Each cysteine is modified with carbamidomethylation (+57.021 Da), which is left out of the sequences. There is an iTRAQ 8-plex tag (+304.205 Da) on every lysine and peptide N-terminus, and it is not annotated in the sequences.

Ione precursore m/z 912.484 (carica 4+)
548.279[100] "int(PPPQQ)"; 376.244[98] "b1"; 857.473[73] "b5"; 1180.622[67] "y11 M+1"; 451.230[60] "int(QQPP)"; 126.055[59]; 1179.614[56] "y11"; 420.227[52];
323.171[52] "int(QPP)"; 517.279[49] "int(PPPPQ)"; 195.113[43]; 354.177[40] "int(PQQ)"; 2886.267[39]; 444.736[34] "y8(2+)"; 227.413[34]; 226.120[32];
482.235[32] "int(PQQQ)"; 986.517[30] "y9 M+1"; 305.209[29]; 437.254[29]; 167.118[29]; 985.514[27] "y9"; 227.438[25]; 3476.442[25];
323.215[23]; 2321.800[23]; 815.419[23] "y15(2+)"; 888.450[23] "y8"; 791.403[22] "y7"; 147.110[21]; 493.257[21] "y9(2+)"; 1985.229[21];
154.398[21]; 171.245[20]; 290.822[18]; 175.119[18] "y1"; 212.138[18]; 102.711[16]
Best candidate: APQQQPPPQQPPPPQPPPQQPPPPPTYSPAR (90%)
PTMs: only the fixed ones | Molecular formula: C160[13C]7H252N45[15N]O46 | Calculated monoisotopic mass: 3645.8999 Da | Bond coverage: 8 of 30 | Organism: Capra hircus | Measured neutral mass: 3645.907 Da

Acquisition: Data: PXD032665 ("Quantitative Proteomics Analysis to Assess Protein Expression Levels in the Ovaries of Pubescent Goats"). Origin (species): Capra hircus. Experimental condition: strain: Anhui white goat; material: ovary; itraq mix: prepubertal and pubertal ovaries. Protein digestion was performed with trypsin. Instrument | Q Exactive HF.